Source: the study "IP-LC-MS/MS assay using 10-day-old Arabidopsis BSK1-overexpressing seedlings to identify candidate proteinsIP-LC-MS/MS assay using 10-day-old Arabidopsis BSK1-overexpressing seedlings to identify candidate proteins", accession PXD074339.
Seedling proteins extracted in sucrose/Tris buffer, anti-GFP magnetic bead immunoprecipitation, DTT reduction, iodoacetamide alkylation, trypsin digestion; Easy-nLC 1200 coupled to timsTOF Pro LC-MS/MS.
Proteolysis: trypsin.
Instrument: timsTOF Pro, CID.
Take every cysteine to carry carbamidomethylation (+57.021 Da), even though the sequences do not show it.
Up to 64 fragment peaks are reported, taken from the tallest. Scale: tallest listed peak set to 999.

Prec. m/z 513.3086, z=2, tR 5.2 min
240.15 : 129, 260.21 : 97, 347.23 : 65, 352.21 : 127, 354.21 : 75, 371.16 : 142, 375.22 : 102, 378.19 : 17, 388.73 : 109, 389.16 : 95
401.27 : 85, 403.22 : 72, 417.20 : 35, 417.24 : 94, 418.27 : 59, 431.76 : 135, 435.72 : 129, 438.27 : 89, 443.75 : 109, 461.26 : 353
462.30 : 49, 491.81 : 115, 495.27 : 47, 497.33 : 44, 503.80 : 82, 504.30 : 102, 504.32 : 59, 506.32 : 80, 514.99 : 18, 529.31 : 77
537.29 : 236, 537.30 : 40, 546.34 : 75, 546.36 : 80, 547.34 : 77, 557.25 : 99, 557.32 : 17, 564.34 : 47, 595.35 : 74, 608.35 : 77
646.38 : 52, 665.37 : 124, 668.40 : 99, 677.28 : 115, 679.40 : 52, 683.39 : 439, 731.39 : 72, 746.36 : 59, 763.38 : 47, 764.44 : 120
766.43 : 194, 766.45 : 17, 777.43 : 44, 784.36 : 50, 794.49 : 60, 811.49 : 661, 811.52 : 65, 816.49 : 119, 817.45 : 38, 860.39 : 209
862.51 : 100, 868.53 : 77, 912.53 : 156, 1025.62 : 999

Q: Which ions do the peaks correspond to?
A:
mz,ion
347.23,y3
418.27,y4
683.39,y6
811.49,y7
912.53,y8
608.35,b5
679.40,b6
766.43,b7
529.31,y5-NH3
504.30,parent-H2O^2
1025.62,parent
495.27,int. TKHQ

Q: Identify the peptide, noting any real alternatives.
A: LTKHQASLK, secure

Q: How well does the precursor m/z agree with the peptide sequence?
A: Against the calculated m/z of 513.3087, the error is -0.3 ppm.

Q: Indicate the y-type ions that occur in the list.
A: y3, y4, y6, y7 and y8.

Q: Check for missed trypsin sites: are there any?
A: Missed cleavage count: 1; located after K3.

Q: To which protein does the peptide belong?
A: Large ribosomal subunit protein uL29x (RPL35C, Q9M3D2), residues 95 to 103; number of other genes with the same peptide: 6.